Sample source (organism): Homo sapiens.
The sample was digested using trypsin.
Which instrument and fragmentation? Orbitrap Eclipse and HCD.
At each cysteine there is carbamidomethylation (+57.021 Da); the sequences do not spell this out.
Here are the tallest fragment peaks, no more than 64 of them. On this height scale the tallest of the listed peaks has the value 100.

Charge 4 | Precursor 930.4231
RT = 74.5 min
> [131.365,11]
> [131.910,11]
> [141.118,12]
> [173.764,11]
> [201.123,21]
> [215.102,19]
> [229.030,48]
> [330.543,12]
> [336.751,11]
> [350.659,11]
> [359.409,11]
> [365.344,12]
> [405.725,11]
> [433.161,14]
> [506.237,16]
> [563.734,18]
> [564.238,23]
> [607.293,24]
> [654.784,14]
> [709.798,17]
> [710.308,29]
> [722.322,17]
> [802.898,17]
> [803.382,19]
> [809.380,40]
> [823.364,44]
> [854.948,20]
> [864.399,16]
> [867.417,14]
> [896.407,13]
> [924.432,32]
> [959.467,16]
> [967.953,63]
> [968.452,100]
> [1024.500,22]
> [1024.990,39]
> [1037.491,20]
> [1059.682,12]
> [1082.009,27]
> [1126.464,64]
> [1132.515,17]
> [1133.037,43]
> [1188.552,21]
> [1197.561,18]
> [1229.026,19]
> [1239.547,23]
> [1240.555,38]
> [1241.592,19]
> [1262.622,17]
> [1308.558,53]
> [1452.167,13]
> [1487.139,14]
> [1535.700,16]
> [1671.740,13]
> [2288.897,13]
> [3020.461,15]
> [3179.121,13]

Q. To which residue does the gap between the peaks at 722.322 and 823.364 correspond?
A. Delta = 101.042; match: threonine (T) (residue mass 101.048).

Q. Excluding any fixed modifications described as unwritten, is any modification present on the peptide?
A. Negative.

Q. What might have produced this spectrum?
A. DLDTHQVSDDLSETDISNEARDPQTLTDTTEEK
How sure: very high, 99%

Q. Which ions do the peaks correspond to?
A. 506.24 (y4) | 607.29 (y5) | 722.32 (y6) | 823.36 (y7) | 1037.49 (y9) | 1262.62 (y11) | 802.90 (y14^2+) | 867.42 (y15^2+) | 924.43 (y16^2+) | 967.95 (y17^2+) | 1024.50 (y18^2+) | 1082.01 (y19^2+) | 1132.52 (y20^2+) | 1240.56 (y22^2+) | 710.31 (b6) | 809.38 (b7) | 896.41 (b8) | 1126.46 (b10) | 563.73 (b10^2+) | 1239.55 (b11) | 1229.03 (b22^2+) | 1188.55 (y21-NH3^2+) | 564.24 (b5-H2O) | 1308.56 (b12-H2O) | 654.78 (b12-H2O^2+) | 201.12 (a2) | 968.45 (y17^2+ 13C)

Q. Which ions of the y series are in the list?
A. y4, y5, y6, y7, y9, y11, y14, y15, y16, y17, y18, y19, y20 and y22.

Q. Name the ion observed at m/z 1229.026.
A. Peak m/z 1229.026 -> b22^2+: the first 22 residues (DLDTHQVSDDLSETDISNEARD), charge 2+.

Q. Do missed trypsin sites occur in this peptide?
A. Missed sites: 1, after R21.